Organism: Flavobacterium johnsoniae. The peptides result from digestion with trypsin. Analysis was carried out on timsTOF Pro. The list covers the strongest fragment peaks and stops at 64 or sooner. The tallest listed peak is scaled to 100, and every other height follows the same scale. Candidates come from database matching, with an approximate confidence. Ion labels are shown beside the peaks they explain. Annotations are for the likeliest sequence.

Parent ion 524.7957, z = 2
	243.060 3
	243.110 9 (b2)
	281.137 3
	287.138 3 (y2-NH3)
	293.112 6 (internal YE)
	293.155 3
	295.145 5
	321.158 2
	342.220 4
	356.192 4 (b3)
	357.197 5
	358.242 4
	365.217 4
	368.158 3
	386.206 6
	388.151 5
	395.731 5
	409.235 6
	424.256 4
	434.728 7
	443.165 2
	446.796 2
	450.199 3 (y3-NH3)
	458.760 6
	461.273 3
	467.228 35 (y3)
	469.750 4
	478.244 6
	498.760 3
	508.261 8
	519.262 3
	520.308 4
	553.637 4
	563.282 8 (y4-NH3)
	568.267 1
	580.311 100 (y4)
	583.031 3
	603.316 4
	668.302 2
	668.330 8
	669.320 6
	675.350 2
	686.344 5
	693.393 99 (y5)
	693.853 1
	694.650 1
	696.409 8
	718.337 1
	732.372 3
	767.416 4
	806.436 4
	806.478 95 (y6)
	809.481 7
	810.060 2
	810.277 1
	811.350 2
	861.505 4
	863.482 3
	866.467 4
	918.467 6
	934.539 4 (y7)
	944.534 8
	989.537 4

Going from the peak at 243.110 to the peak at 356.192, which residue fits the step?
Gap 113.082: leucine or isoleucine (L/I), residue mass 113.084.

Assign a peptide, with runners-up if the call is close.
1. NQLLIYER (confidence 99%)

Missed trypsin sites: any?
No.